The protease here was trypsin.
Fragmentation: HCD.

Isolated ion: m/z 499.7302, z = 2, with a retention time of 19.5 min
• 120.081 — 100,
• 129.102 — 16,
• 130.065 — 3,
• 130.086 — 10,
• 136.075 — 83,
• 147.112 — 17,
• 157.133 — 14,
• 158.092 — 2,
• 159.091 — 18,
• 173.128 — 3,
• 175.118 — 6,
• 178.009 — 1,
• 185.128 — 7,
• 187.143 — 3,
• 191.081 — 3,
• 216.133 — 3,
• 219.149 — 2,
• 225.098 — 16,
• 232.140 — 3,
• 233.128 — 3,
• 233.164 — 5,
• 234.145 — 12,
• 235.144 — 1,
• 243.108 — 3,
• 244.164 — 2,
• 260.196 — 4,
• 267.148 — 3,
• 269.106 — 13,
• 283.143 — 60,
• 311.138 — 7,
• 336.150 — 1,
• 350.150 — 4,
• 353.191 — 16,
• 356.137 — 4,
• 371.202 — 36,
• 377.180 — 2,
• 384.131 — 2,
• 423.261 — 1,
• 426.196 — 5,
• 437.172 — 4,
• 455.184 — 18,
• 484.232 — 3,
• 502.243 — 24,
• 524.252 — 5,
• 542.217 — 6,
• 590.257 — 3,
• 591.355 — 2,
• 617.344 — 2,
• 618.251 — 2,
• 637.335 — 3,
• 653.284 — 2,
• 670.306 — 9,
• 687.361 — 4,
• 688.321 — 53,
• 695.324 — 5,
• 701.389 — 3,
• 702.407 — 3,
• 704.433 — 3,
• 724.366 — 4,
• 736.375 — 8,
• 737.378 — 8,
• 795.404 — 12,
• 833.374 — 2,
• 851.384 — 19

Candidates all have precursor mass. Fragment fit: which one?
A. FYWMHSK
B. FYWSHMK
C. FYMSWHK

A; FYWMHSK. b and y ions matched in the spectrum: 8 for A, 6 for B and 5 for C.

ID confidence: near certain
Fragment ions: imm. F (120.08), imm. Y (136.08), a2 (283.14), y5 (688.32), y3 (371.20), y4 (502.24), y6 (851.38), imm. W (159.09), int WMH (455.18), y1 (147.11), int HS (225.10), y3-H2O (353.19), y1-H2O (129.10), int MH (269.11), y2 (234.15), y1-NH3 (130.09), y5-H2O (670.31), b2 (311.14), int WMHS (542.22), y6^2+ (426.20), int YW (350.15), int MHS (356.14), y4-H2O (484.23), y2-H2O (216.13), int YWMH (618.25), y6-H2O (833.37), y5-NH3^2+ (336.15)